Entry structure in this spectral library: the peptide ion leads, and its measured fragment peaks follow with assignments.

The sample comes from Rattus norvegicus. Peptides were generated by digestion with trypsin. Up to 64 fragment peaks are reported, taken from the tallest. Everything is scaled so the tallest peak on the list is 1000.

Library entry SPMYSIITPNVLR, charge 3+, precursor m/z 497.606
104.053 = 287 <Imm-M>
110.071 = 44
115.087 = 70
116.071 = 59
120.081 = 112
129.102 = 184
136.075 = 161 <Imm-Y>
143.118 = 67
153.102 = 84
157.097 = 188 <a2>
158.092 = 65 <y1-NH3>
167.081 = 62 <b2-H2O>
171.112 = 62 <int. TP-CO>
173.128 = 52
175.119 = 465 <y1>
183.149 = 47
184.108 = 50 <int. PN-CO>
185.092 = 175 <b2>
186.123 = 116 <int. NV-CO>
187.144 = 41 <int. IT-CO>
199.108 = 40 <int. TP>
201.105 = 134 <int. PM-CO>
212.103 = 375 <int. PN>
213.160 = 36 <int. VL>
214.118 = 38 <int. NV>
215.139 = 76 <int. IT>
229.100 = 243 <int. PM>
251.102 = 38 <int. YS>
267.115 = 90 <int. MY-CO>
271.176 = 108 <y2-NH3>
273.033 = 156
288.203 = 153 <y2>
291.044 = 99
291.173 = 96 <y5-NH3++>
295.110 = 40 <int. MY>
298.122 = 127 <b3-H2O>
299.687 = 273 <y5++>
311.171 = 242 <int. PNV>
316.133 = 138 <b3>
337.139 = 64
364.132 = 108
384.193 = 45
385.153 = 49
387.271 = 157 <y3>
392.163 = 129 <int. PMY>
424.255 = 39 <int. PNVL>
451.200 = 89 <a4>
461.184 = 135 <b4-H2O>
479.196 = 151 <b4>
484.287 = 91 <y4-NH3>
501.314 = 377 <y4>
547.258 = 47
548.217 = 194 <b5-H2O>
566.227 = 92 <b5>
581.339 = 97 <y5-NH3>
598.366 = 1000 <y5>
633.306 = 38
651.313 = 40 <a6>
655.386 = 101
661.299 = 138 <b6-H2O>
679.310 = 47 <b6>
699.413 = 243 <y6>
722.898 = 40
723.396 = 44
Estimated confidence: 99%

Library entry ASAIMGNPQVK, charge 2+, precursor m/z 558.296
101.071 = 70 <Imm-Q>
102.055 = 51
104.053 = 128 <Imm-M>
110.071 = 114
113.071 = 80
115.086 = 97
120.081 = 37
129.102 = 155 <y1-H2O>
130.086 = 111 <y1-NH3>
131.081 = 225 <a2>
133.060 = 36
136.075 = 82
141.065 = 264 <b2-H2O>
141.102 = 67
147.112 = 153 <y1>
157.133 = 367 <int. AI-CO>
159.076 = 201 <b2>
167.081 = 249
169.133 = 83
175.118 = 81
184.107 = 33
185.128 = 88 <int. AI>
198.123 = 64 <int. PQ-CO>
201.123 = 90
212.102 = 1000 <b3-H2O>
213.122 = 47
217.137 = 82
226.118 = 606 <int. PQ>
230.113 = 285 <b3>
244.165 = 61
246.180 = 140 <y2>
254.149 = 36 <int. SAI-H2O>
268.128 = 39
272.160 = 49 <int. SAI>
278.112 = 38
297.191 = 64
303.111 = 132 <int. MGN>
315.202 = 149 <a4>
325.186 = 248 <b4-H2O>
340.161 = 44 <int. NPQ>
343.142 = 34
343.197 = 66 <b4>
346.150 = 42
357.212 = 45 <y3-NH3>
374.239 = 47 <y3>
380.155 = 54
397.182 = 49 <int. GNPQ>
400.164 = 36 <int. MGNP>
416.260 = 51
417.190 = 41
436.254 = 49
471.291 = 627 <y4>
479.222 = 41
496.250 = 56
511.195 = 67
528.222 = 81
585.336 = 54 <y5>
610.262 = 51
627.290 = 65 <b7-H2O>
642.355 = 358 <y6>
673.374 = 40
773.395 = 462 <y7>
886.478 = 77 <y8>
928.497 = 64
Estimated confidence: 99%

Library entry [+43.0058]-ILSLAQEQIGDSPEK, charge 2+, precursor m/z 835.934
101.071 = 248 <Imm-Q>
102.055 = 130 <Imm-E>
110.071 = 241
115.087 = 72
120.081 = 623
129.102 = 931 <a1>
130.086 = 166 <y1-NH3>
133.043 = 93
136.075 = 728
138.055 = 104
141.102 = 77
147.112 = 322 <y1>
155.081 = 79
157.097 = 1000 <b1>
159.091 = 242
167.081 = 94 <int. SP-H2O>
171.112 = 87 <int. IG>
173.128 = 290 <int. LS-CO>
175.118 = 134
183.112 = 77 <int. LS-H2O>
183.148 = 99
185.092 = 166 <int. SP>
185.128 = 84 <int. LA>
187.070 = 74
187.107 = 165
199.107 = 99 <int. PE-CO>
199.180 = 90
200.103 = 131 <int. AQ>
201.123 = 425 <int. LS>
212.103 = 130
213.086 = 83
215.102 = 167
226.118 = 102
227.102 = 164 <int. PE>
229.118 = 195
242.149 = 83 <int. QI>
243.076 = 74
244.165 = 78
258.108 = 136 <int. QE>
258.144 = 81 <y2-H2O>
270.180 = 357 <b2>
272.160 = 70 <int. SLA>
284.124 = 135
296.196 = 279 <int. LSL-H2O>
307.142 = 96
314.170 = 137
314.206 = 74 <int. LSL>
339.202 = 773 <b3-H2O>
357.212 = 179 <b3>
369.139 = 71
373.207 = 344 <y3>
386.165 = 68 <int. QEQ>
440.781 = 68
442.228 = 69 <y4-H2O>
452.285 = 191 <b4-H2O>
460.239 = 383 <y4>
574.782 = 114
632.286 = 266 <y6>
745.373 = 122 <y7>
1002.469 = 134 <y9>
1051.501 = 97
1113.499 = 100 <y10-NH3>
1148.557 = 120
1201.565 = 149 <y11>
Estimated confidence: 90%